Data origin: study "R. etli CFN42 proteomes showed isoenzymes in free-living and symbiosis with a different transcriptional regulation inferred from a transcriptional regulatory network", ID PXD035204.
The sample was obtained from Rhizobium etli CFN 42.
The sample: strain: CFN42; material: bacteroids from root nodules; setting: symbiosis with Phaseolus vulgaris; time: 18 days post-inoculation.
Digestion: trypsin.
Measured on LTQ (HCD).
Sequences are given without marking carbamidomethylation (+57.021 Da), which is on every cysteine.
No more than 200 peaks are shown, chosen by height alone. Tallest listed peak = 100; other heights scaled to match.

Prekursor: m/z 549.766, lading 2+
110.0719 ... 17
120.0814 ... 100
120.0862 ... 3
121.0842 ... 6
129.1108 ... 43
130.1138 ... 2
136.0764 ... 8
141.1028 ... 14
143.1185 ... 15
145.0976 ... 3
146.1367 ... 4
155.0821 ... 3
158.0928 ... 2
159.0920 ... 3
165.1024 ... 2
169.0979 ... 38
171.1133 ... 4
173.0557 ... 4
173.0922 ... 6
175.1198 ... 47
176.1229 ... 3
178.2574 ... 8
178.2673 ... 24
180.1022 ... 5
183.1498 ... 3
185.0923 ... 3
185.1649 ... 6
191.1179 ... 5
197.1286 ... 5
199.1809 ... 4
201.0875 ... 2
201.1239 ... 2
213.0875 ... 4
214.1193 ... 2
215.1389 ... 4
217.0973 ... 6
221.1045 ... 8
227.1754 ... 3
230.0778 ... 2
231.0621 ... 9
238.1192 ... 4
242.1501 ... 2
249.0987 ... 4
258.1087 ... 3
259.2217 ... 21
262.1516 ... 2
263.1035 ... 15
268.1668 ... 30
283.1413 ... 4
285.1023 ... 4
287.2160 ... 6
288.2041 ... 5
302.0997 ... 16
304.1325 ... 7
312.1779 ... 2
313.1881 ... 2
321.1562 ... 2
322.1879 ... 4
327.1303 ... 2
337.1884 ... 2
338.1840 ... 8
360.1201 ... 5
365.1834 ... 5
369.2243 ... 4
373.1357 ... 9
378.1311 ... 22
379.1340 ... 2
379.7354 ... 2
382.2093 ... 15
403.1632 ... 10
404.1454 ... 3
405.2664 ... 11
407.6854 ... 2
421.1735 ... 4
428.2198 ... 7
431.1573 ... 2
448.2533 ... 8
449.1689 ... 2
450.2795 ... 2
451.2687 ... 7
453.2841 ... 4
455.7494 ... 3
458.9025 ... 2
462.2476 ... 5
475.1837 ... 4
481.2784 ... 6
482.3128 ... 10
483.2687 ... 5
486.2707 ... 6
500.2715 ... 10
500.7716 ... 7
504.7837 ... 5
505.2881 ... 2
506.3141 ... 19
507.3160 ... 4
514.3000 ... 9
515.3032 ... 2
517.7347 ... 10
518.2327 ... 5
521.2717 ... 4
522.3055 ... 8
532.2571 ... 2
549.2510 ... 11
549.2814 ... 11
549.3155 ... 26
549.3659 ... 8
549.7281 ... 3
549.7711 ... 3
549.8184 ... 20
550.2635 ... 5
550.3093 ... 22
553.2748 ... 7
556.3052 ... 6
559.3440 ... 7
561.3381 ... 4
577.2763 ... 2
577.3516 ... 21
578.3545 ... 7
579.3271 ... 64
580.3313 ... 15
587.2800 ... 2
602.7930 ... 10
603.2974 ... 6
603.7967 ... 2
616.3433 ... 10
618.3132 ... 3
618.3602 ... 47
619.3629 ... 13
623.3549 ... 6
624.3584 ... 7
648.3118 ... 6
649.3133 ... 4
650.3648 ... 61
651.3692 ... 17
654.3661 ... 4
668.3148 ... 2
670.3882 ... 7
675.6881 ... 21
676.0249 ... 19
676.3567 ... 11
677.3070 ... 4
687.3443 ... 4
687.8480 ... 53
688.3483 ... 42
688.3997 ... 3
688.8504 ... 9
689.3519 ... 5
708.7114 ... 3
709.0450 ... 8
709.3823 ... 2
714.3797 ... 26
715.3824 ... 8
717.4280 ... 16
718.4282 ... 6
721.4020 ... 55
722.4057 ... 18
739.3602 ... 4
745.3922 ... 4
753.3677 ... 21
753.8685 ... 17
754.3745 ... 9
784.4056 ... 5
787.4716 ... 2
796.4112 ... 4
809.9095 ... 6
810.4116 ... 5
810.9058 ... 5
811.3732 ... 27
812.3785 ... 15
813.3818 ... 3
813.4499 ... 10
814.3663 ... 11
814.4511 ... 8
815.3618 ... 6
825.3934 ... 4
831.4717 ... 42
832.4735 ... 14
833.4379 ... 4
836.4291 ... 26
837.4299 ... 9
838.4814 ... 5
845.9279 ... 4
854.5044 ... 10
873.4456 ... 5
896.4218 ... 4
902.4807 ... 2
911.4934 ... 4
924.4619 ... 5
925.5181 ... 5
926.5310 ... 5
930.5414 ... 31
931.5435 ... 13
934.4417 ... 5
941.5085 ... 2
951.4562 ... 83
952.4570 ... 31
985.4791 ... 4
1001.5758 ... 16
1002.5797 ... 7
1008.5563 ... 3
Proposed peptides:
1. FN(+0.98)DAAGALYR, probability 99%
Mods: deamidation on N2 | Chemical formula: C49H71N13O16 | Calculated mass: 1097.5142 Da | Cleavages seen: 9 of 9 | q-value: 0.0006 | Protein match: Valine--tRNA ligase (valS, Q2K982) | Taxon: Rhizobium etli
Fragment assignments: 120.0814 F immonium; 121.0842 F immonium M+1; 136.0764 Y immonium; 158.0928 y1-NH3; 175.1198 y1; 176.1229 y1 M+1; 242.1501 internal GAL; 258.1087 internal DAA; 263.1035 b2; 302.0997 internal N(+0.98)DA; 313.1881 internal AGAL; 321.1562 y2-NH3; 338.1840 y2; 360.1201 b3-H2O; 373.1357 internal N(+0.98)DAA; 378.1311 b3; 379.1340 b3 M+1; 421.1735 a4; 431.1573 b4-H2O; 449.1689 b4; 451.2687 y3; 522.3055 y4; 579.3271 y5; 580.3313 y5 M+1; 650.3648 y6; 651.3692 y6 M+1; 721.4020 y7; 722.4057 y7 M+1; 836.4291 y8; 837.4299 y8 M+1; 951.4562 y9; 952.4570 y9 M+1